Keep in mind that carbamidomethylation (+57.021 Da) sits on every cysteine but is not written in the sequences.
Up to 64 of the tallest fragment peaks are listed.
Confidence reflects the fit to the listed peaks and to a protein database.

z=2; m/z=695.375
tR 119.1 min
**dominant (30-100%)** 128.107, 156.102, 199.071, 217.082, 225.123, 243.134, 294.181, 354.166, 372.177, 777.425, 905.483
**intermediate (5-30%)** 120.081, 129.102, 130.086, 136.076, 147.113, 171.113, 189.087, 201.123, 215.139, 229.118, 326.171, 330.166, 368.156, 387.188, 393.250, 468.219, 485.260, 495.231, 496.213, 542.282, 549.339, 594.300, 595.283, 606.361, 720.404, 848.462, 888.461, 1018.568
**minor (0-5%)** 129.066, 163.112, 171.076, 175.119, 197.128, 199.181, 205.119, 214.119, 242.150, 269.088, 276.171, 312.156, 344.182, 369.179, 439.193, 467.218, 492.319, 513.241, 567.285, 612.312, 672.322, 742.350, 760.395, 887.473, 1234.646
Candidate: (+42.01)-ISELGAGNGGVVFK
Certainty: 0.90
Calculated monoisotopic mass: 1388.7300 Da | Matched intensity: 85% | Bonds covered: 13 of 13 | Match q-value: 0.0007 | Protein: Dual specificity mitogen-activated protein kinase kinase 1 (MAP2K1, Q02750) | Protein positions: 71-84 | Organism: Homo sapiens
Peak labels: 120.081 Imm-F; 128.107 a(1); 129.066 internal-GA; 129.102 y(1)-H2O; 130.086 y(1)-NH3; 147.113 y(1); 156.102 b(1); 171.113 internal-LG; 189.087 internal-SE-CO; 199.071 internal-SE-H2O; 214.119 internal-GGV; 215.139 a(2); 217.082 internal-SE; 225.123 b(2)-H2O; 242.150 internal-LGA; 243.134 b(2); 276.171 y(2)-H2O; 294.181 y(2); 312.156 internal-SEL-H2O; 330.166 internal-SEL; 344.182 a(3); 354.166 b(3)-H2O; 372.177 b(3); 387.188 internal-SELG; 393.250 y(3); 485.260 b(4); 492.319 y(4); 542.282 b(5); 549.339 y(5); 606.361 y(6); 720.404 y(7); 760.395 y(8)-NH3; 777.425 y(8); 848.462 y(9); 888.461 y(10)-NH3; 905.483 y(10); 1018.568 y(11); 1234.646 y(13)

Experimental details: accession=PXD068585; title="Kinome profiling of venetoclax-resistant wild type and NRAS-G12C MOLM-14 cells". Organism: Homo sapiens. Sample details: strain: MOLM-14; material: cells; genotype: NRAS G12C; extract: multiplexed kinase inhibitor bead enrichment. Proteins were subjected to digestion with trypsin. The measurements used Q Exactive HF as the mass spectrometer and HCD for fragmentation.